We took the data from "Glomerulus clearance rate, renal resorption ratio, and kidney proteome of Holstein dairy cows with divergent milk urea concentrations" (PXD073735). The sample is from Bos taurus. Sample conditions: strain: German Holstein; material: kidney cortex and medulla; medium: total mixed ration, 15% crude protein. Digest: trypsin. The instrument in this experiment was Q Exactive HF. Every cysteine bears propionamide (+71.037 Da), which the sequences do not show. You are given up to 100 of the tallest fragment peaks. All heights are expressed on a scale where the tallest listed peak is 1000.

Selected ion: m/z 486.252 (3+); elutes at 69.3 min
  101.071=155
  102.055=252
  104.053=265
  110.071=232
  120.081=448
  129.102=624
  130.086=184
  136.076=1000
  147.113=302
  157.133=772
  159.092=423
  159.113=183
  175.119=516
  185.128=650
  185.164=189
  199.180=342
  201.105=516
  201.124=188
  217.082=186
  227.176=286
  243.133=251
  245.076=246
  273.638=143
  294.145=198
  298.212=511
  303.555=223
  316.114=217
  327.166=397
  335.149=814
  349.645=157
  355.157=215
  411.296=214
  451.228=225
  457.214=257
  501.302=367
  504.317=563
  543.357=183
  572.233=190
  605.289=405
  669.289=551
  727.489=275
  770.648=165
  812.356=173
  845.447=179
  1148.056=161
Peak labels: immonium Y at 136.076, y5^2+ at 335.149, a2 at 157.133, b2 at 185.128, y1-H2O at 129.102, y5 at 669.289, b3 at 298.212, y5-CH4SO at 605.289, y1 at 147.113, immonium M at 104.053, y3 at 457.214, b4 at 411.296, y2 at 294.145, y4 at 572.233, y1-NH3 at 130.086
Match: ALLLVYDPDYM(ox)K
Posterior probability: 99%
Next best: -
Modifications: oxidation on M11
Calculated mass: 1455.7320 Da
Bond coverage: 8 of 11
Neutral mass: 1455.734 Da